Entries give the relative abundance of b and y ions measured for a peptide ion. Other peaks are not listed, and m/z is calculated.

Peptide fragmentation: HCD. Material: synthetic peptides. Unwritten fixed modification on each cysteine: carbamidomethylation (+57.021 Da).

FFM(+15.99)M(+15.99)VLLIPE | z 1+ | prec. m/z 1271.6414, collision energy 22
1027.536/999 "b8+"
914.451/484 "b7+"
801.367/125 "b6+"
688.283/65 "b5+"
589.215/11 "b4+"
1124.573/5 "y9+"
1124.588/5 "b9+"
442.180/4 "b3+"
245.113/2 "y2+"

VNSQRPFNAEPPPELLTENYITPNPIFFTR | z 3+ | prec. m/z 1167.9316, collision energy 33
1143.554/999 "b10+"
991.536/787 "y8+"
1092.584/480 "y9+"
1205.668/399 "y10+"
570.303/188 "y4+"
175.119/187 "y1+"
780.440/174 "y6+"
1368.731/148 "y11+"
1240.607/134 "b11+"
423.235/118 "y3+"
894.483/113 "y7+"
1180.120/105 "y20++"
895.465/93 "b16++"
276.167/93 "y2+"
1482.774/92 "y12+"
1712.864/89 "y14+"
838.923/72 "b15++"

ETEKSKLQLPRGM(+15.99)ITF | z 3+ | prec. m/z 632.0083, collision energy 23
864.969/999 "b15++"
166.086/926 "y1+"
814.445/793 "b14++"
267.134/711 "y2+"
837.429/261 "y7+"
832.464/159 "y14++"
757.903/145 "b13++"
529.298/108 "b9++"
703.895/103 "y12++"
767.942/81 "y13++"
950.513/47 "y8+"
231.098/46 "b2+"
703.362/41 "b6+"
419.218/36 "y7++"
596.331/31 "y10++"
475.760/31 "y8++"
360.140/27 "b3+"
816.446/23 "b7+"
472.756/22 "b8++"
655.875/21 "b11++"
539.789/21 "y9++"
944.505/20 "b8+"

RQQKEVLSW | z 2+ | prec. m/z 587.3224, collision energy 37
292.129/999 "y2+"
670.363/859 "b5+"
205.097/846 "y1+"
882.516/568 "b7+"
769.432/525 "b6+"
413.226/433 "b3+"
385.219/409 "b6++"
335.685/374 "b5++"
541.320/305 "b4+"
969.548/143 "b8+"
285.167/119 "b2+"
441.761/95 "b7++"
485.277/94 "b8++"
405.213/26 "y3+"
271.164/19 "b4++"

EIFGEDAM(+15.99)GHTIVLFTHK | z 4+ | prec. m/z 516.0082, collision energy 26
743.380/999 "y13++"
606.966/893 "y16+++"
836.412/577 "y15++"
557.943/550 "y15+++"
685.866/355 "y12++"
532.288/343 "y4+"
650.348/275 "y11++"
645.372/267 "y5+"
807.901/248 "y14++"
243.134/245 "b2+"
495.922/214 "y13+++"
576.830/142 "y10++"
385.219/135 "y3+"
538.936/80 "y14+++"
147.113/68 "y1+"
457.580/59 "y12+++"
284.172/58 "y2+"
323.190/54 "y5++"
266.648/49 "y4++"
857.524/38 "y7+"
958.572/37 "y8+"
372.724/34 "y6++"
548.319/32 "y9++"
390.202/27 "b3+"
479.790/25 "y8++"

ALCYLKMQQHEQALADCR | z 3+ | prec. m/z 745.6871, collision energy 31
335.150/999 "y2+"
807.877/335 "y13++"
345.159/319 "b3+"
833.393/254 "y7+"
705.335/251 "y6+"
962.436/247 "y8+"
864.419/241 "y14++"
1025.966/236 "y16++"
743.830/192 "y12++"
945.951/190 "y15++"
950.956/167 "b16++"
634.298/157 "y5+"
185.128/131 "b2+"
521.214/124 "y4+"
550.251/115 "y9++"
701.834/114 "b11++"
801.382/100 "b13++"
1099.495/87 "y9+"
508.222/84 "b4+"
175.119/76 "y1+"
765.863/74 "b12++"
678.310/64 "y11++"
450.177/53 "y3+"
1136.559/32 "b9+"
857.924/32 "b14++"
1227.553/28 "y10+"
621.307/28 "b5+"
880.442/26 "b7+"
1008.501/25 "b8+"
637.313/17 "b10++"